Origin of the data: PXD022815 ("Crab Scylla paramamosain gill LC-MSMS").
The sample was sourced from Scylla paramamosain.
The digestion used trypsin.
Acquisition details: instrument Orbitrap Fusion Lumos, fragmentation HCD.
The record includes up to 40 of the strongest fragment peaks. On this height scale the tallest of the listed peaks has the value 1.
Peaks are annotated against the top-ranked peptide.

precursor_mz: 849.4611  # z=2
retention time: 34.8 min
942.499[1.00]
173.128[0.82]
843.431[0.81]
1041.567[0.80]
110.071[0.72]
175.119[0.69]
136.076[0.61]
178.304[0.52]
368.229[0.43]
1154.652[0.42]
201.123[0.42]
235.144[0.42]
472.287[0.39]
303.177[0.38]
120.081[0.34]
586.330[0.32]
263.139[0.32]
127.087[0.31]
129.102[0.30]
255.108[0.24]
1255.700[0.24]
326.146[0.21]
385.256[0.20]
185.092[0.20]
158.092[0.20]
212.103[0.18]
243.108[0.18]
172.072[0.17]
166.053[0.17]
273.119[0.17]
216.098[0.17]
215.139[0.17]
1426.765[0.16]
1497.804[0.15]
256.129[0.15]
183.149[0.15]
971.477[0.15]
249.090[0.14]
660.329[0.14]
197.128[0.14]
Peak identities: 175.119 -> y1 | 385.256 -> y3 | 472.287 -> y4 | 843.431 -> y8 | 942.499 -> y9 | 1041.567 -> y10 | 1154.652 -> y11 | 1255.700 -> y12 | 1426.765 -> y14 | 1497.804 -> y15 | 201.123 -> b2 | 158.092 -> y1-NH3 | 368.229 -> y3-NH3 | 173.128 -> a2 | 172.072 -> int GN | 185.092 -> int SP | 197.128 -> int TL-H2O | 215.139 -> int TL | 216.098 -> int NT | 243.108 -> int AGN | 255.108 -> int GNT-H2O | 273.119 -> int GNT
Proposed peptide: TVAGNTLVVGGQESPLR
Certainty: 99%
PTMs: none | Formula: C72H124N22O25 | Calculated monoisotopic mass: 1696.9108 Da | Bonds covered: 10 of 16 | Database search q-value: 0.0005 | Source protein: Malectin domain-containing protein (O3P69_010704, A0AAW0TGD3)